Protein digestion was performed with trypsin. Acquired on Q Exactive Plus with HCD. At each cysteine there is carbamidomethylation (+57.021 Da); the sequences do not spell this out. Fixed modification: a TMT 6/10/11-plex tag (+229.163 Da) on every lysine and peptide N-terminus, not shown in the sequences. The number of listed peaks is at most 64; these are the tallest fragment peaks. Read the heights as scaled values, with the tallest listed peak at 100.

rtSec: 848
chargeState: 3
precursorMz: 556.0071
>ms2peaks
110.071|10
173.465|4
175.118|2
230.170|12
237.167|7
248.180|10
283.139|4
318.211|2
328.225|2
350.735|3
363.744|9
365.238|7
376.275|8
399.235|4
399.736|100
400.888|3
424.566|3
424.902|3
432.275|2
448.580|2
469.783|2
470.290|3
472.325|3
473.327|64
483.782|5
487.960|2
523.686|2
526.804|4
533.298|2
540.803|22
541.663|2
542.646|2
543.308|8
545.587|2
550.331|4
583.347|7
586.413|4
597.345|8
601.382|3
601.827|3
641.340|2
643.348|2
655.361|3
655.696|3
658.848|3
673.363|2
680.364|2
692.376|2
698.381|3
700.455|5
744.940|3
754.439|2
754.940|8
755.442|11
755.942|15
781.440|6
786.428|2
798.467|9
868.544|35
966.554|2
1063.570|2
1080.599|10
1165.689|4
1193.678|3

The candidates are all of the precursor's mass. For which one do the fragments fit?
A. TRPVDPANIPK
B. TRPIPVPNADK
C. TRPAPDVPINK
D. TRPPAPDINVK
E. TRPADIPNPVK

A fits best. Tally of matched b and y ions: 14 for A, 1 for B, 5 for C, 1 for D and 1 for E.

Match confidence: very strong
Matched peaks: tag ion 230.170, y2++ 237.167, internal PAN 283.139, y1 376.275, b5++ 399.736, b2-NH3 470.290, y2 473.327, b7++ 483.782, b8++ 540.803, precursor-NH3+++ 550.331, y3 586.413, b9++ 597.345, y4 700.455, b5-NH3 781.440, b5 798.467, y6 868.544, b7 966.554, b8-NH3 1063.570, b8 1080.599, a9 1165.689, b9 1193.678